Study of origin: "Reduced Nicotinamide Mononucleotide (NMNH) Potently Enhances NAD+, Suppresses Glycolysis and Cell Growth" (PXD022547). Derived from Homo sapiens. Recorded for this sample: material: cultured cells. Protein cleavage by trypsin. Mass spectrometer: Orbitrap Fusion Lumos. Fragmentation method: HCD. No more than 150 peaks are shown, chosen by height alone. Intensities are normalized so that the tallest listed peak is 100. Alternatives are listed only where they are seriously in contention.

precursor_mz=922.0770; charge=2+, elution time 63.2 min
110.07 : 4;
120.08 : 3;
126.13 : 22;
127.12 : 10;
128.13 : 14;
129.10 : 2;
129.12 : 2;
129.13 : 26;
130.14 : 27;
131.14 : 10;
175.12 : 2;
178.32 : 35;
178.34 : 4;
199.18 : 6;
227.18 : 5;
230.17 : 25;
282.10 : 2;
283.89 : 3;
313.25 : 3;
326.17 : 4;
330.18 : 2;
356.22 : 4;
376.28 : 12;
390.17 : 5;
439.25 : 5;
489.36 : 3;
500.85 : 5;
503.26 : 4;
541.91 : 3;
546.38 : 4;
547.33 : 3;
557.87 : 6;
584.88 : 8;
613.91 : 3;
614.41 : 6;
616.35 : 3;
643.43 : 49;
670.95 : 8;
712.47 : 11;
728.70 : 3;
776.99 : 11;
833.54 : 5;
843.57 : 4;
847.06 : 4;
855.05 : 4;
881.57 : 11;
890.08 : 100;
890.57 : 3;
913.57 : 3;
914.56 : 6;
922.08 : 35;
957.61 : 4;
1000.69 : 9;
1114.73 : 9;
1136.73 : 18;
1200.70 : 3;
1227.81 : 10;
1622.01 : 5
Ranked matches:
1) LLEM(+15.99)ILNK(+229.16)PGLK(+229.16) | 99%
Mods: oxidation on M4, a TMT 6/10/11-plex tag on K8 and a TMT 6/10/11-plex tag on K12
Mass error: -1.3 ppm
Bond coverage: 10 of 11
Protein match: Aldo-keto reductase family 1 member C2 (AKR1C2, P52895)
Protein positions: 172-183
Precursor neutral mass: 1842.139 Da
Order not shown by the fragments: none
Peak identities:
  376.28 y1
  489.36 y2
  546.38 y3
  643.43 y4
  1000.69 y5
  1114.73 y6
  557.87 y6++
  1227.81 y7
  614.41 y7++
  670.95 y8++
  227.18 b2
  356.22 b3
  503.26 b4
  616.35 b5
  1200.70 b8
  439.25 b4-CH4SO
  1136.73 b8-CH4SO
  199.18 a2
  890.08 parent-CH4SO++
  913.57 parent-NH3++
  922.08 parent++
  390.17 int. LEM(+15.99)
  230.17 tag ion
  126.13 tag reporter
  127.12 tag reporter
  128.13 tag reporter
  129.13 tag reporter
  130.14 tag reporter
  131.14 tag reporter
  890.57 parent-CH4SO++ iso1